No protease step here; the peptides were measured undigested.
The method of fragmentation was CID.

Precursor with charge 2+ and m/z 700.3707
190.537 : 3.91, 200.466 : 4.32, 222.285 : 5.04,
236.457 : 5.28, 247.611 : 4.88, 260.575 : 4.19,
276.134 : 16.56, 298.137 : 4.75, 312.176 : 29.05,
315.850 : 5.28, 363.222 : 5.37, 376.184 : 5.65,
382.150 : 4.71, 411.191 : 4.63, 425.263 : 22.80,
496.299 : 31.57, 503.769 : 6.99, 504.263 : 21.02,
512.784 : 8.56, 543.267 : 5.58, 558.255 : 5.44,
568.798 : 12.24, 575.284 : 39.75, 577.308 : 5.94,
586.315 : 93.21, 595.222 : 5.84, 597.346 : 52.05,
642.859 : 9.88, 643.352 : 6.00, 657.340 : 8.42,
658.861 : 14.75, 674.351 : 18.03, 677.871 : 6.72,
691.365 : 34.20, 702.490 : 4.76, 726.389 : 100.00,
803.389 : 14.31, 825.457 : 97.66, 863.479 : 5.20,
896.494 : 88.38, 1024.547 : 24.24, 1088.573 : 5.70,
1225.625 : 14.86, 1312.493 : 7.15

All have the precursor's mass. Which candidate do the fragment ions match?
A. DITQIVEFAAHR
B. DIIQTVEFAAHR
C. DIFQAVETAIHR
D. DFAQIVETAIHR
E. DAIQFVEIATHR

Answer: C, DIFQAVETAIHR. Matching b and y ions: 5 for A, 5 for B, 17 for C, 12 for D and 10 for E.

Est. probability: 0.99
Explained peaks: 276.134 is int FQ | 312.176 is y2 | 376.184 is b3 | 425.263 is y3 | 496.299 is y4 | 503.769 is y9-H2O++ | 504.263 is y9-NH3++ | 512.784 is y9++ | 558.255 is b5-NH3 | 575.284 is b5 | 577.308 is y10-H2O++ | 586.315 is y10++ | 597.346 is y5 | 642.859 is y11++ | 674.351 is b6 | 691.365 is precursor-H2O++ | 726.389 is y6 | 803.389 is b7 | 825.457 is y7 | 896.494 is y8 | 1024.547 is y9 | 1088.573 is b10 | 1225.625 is b11